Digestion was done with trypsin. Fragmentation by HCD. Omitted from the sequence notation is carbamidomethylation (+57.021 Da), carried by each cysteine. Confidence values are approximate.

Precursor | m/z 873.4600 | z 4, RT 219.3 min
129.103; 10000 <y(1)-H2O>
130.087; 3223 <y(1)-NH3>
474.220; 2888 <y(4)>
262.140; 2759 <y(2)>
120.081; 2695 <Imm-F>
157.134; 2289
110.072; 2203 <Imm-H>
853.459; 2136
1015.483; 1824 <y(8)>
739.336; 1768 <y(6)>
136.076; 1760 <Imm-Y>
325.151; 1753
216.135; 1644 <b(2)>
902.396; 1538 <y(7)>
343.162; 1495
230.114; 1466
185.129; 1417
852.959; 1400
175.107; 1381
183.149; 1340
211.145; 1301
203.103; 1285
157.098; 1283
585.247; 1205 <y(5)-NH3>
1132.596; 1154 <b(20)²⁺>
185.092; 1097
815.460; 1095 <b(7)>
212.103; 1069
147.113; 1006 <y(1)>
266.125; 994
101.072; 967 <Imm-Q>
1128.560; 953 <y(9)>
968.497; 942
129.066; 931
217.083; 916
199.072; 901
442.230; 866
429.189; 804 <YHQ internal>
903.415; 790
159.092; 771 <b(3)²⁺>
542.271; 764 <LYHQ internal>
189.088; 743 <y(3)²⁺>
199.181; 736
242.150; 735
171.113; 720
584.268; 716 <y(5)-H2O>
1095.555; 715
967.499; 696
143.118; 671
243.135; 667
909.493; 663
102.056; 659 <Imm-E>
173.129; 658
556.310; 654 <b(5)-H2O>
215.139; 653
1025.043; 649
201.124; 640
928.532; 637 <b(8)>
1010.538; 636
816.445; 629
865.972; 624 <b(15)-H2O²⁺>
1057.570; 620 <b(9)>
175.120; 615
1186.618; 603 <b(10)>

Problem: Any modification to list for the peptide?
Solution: No, there is none to report.

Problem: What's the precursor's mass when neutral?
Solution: 3489.811 Da, the result of (m/z minus 1.00728) times 4.

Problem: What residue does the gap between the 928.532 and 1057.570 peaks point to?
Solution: The match is glutamate (E): gap 129.038, residue mass 129.043.

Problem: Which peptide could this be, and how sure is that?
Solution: SKTKEQILEEFSKVTEGLTDVILYHQPDDK
Assignment confidence: 0.90

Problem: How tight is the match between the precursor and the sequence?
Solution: Compared with the calculated m/z (873.4543), the error amounts to +6.6 ppm.

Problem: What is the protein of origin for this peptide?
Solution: Heterogeneous nuclear ribonucleoprotein Q (SYNCRIP, O60506), residues 253 to 282.